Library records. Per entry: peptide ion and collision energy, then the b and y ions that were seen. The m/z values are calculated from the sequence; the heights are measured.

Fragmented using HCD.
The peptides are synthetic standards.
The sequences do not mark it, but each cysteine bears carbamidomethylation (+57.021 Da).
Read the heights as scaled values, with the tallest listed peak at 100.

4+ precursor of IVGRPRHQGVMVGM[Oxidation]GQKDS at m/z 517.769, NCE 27
106.050,"17.7" = y1
221.077,"2.6" = y2
267.630,"2.6" = y5^2+
341.147,"11.5" = y6^2+
349.172,"11.1" = y3
367.553,"7.1" = b10^3+
369.658,"13.3" = y7^2+
411.233,"9.9" = b11^3+
419.192,"7.0" = y8^2+
444.256,"2.4" = b12^3+
463.263,"16.1" = b13^3+
477.230,"4.6" = y4
501.291,"5.7" = b9^2+
512.275,"50.7" = b14^3+
534.247,"41.7" = y10^2+
534.252,"41.7" = y5
550.825,"34.0" = b10^2+
616.346,"100.0" = b11^2+
655.009,"28.2" = b18^3+
665.880,"32.4" = b12^2+
681.287,"7.6" = y6
694.391,"93.4" = b13^2+
738.309,"23.1" = y7
767.908,"6.1" = b14^2+
796.419,"3.1" = b15^2+
837.377,"3.8" = y8
860.448,"3.9" = b16^2+

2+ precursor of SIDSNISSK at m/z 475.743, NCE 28
147.113,"19.1" = y1
201.123,"20.3" = b2
234.145,"5.3" = y2
316.150,"4.0" = b3
321.177,"8.3" = y3
635.336,"16.6" = y6
750.363,"100.0" = y7

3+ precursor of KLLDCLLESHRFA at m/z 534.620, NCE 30
237.123,"5.5" = y2
242.186,"9.0" = b2
265.645,"10.4" = y4^2+
309.161,"26.5" = y5^2+
315.668,"4.2" = b5^2+
355.270,"5.4" = b3
372.210,"5.7" = b6^2+
373.683,"14.3" = y6^2+
393.224,"17.9" = y3
428.752,"2.2" = b7^2+
430.225,"14.3" = y7^2+
470.297,"12.0" = b4
486.767,"3.0" = y8^2+
493.273,"1.7" = b8^2+
530.283,"30.6" = y4
566.782,"28.0" = y9^2+
617.315,"82.0" = y5
624.296,"34.9" = y10^2+
630.328,"41.5" = b5
680.838,"100.0" = y11^2+
683.369,"4.4" = b11^2+
737.380,"87.5" = y12^2+
743.412,"59.6" = b6
746.358,"98.7" = y6
856.496,"15.1" = b7
859.442,"38.0" = y7
972.526,"7.8" = y8
985.539,"6.2" = b8
1072.571,"2.4" = b9
1132.557,"2.0" = y9
1247.584,"3.8" = y10

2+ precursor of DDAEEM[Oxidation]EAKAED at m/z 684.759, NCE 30
134.045,"19.9" = y1
231.061,"100.0" = b2
263.087,"11.9" = y2
302.098,"77.7" = b3
334.124,"12.3" = y3
431.141,"27.8" = b4
462.219,"49.6" = y4
469.692,"6.5" = y8^2+
518.200,"13.4" = b9^2+
533.257,"36.2" = y5
553.719,"4.4" = b10^2+
560.183,"15.0" = b5
569.732,"6.0" = y10^2+
662.299,"27.1" = y6
707.219,"11.2" = b6
809.335,"39.0" = y7
836.261,"16.5" = b7
907.299,"26.2" = b8
938.377,"47.3" = y8
1035.394,"5.3" = b9
1067.420,"20.6" = y9
1106.431,"25.5" = b10
1138.457,"9.6" = y10

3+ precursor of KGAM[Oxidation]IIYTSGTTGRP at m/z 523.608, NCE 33
116.071,"38.5" = y1
202.602,"1.4" = b4^2+
215.624,"2.7" = y4^2+
259.144,"1.5" = b5^2+
266.148,"3.7" = y5^2+
272.172,"1.9" = y2
315.686,"14.1" = b6^2+
329.193,"25.6" = y3
404.196,"18.1" = b4
430.241,"55.1" = y4
447.741,"10.1" = b8^2+
491.257,"5.4" = b9^2+
517.280,"80.6" = b5
531.289,"36.4" = y5
570.292,"21.0" = b11^2+
588.310,"89.2" = y6
630.364,"100.0" = b6
675.342,"79.2" = y7
727.377,"2.9" = b14^2+
776.390,"31.5" = y8
793.428,"41.9" = b7
894.475,"9.1" = b8
939.453,"18.2" = y9
981.507,"2.9" = b9
1038.529,"2.7" = b10

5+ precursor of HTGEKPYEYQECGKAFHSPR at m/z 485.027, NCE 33
175.119,"41.4" = y1
180.106,"7.2" = y3^2+
239.114,"43.6" = b2
248.635,"18.8" = y4^2+
272.172,"70.2" = y2
281.493,"6.1" = y7^3+
296.135,"6.2" = b3
325.666,"9.2" = b6^2+
353.843,"11.6" = y9^3+
357.688,"6.4" = y6^2+
359.204,"100.0" = y3
421.735,"9.9" = y7^2+
425.178,"30.0" = b4
450.246,"45.0" = y8^2+
471.719,"29.3" = b8^2+
496.263,"45.8" = y4
530.261,"74.5" = y9^2+
553.251,"51.3" = b9^2+
591.267,"9.7" = y14^3+
594.783,"24.0" = y10^2+
643.331,"37.9" = y5
658.812,"9.9" = y11^2+
666.316,"7.3" = y16^3+
714.368,"48.8" = y6
740.344,"20.0" = y12^2+
804.865,"7.4" = y13^2+
899.485,"9.8" = y8
934.923,"6.9" = y15^2+

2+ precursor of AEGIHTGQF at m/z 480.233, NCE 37
166.086,"100.0" = y1
201.087,"67.2" = b2
258.108,"15.1" = b3
294.145,"3.0" = y2
452.214,"3.5" = y4
508.251,"16.1" = b5
589.273,"38.3" = y5
609.299,"9.6" = b6
666.321,"12.8" = b7
759.378,"30.8" = y7
794.379,"11.8" = b8
888.421,"4.5" = y8

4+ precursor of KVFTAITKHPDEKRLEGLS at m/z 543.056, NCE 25
106.050,"30.1" = y1
110.071,"2.7" = imm. H
228.171,"3.6" = b2
401.743,"2.9" = y7^2+
427.558,"7.2" = y11^3+
466.264,"43.8" = y8^2+
503.939,"4.8" = y13^3+
513.808,"11.4" = b9^2+
541.634,"2.6" = y14^3+
547.324,"7.9" = b5
572.304,"18.0" = y10^2+
598.995,"3.0" = y16^3+
619.848,"37.8" = b11^2+
632.023,"5.0" = b16^3+
640.833,"8.6" = y11^2+
648.018,"32.7" = y17^3+
651.030,"17.7" = b17^3+
660.408,"3.3" = b6
674.383,"2.9" = y6
681.041,"36.6" = y18^3+
684.370,"4.6" = b12^2+
688.725,"100.0" = b18^3+
755.405,"14.4" = y13^2+
811.947,"3.2" = y14^2+
847.465,"4.9" = y15^2+
889.551,"2.8" = b8
897.989,"5.0" = y16^2+

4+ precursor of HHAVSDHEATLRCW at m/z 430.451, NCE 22
138.066,"5.2" = b2^2+
173.585,"5.1" = b3^2+
205.097,"13.5" = y1
223.119,"19.7" = b4^2+
261.118,"0.6" = y3^2+
262.121,"14.2" = b7^3+
266.635,"2.9" = b5^2+
275.125,"37.4" = b2
305.135,"100.0" = b8^3+
317.660,"5.3" = y4^2+
324.148,"5.2" = b6^2+
328.814,"77.8" = b9^3+
346.162,"35.2" = b3
362.497,"13.2" = b10^3+
365.128,"10.4" = y2
368.184,"8.7" = y5^2+
392.678,"44.2" = b7^2+
400.191,"0.4" = b11^3+
403.703,"4.2" = y6^2+
425.524,"1.0" = y10^3+
445.231,"4.0" = b4
452.225,"25.1" = b12^3+
457.199,"27.4" = b8^2+
458.547,"2.1" = y11^3+
468.224,"2.1" = y7^2+
482.226,"0.9" = y12^3+
492.718,"26.8" = b9^2+
505.569,"32.8" = b13^3+
521.229,"36.5" = y3
527.912,"1.7" = y13^3+
536.753,"7.4" = y8^2+
543.242,"23.3" = b10^2+
594.267,"3.3" = y9^2+
634.313,"19.5" = y4
637.783,"61.4" = y10^2+
647.290,"8.3" = b6
687.317,"6.7" = y11^2+
722.836,"1.0" = y12^2+
735.361,"23.3" = y5
784.349,"0.4" = b7
806.398,"15.3" = y6
935.440,"3.5" = y7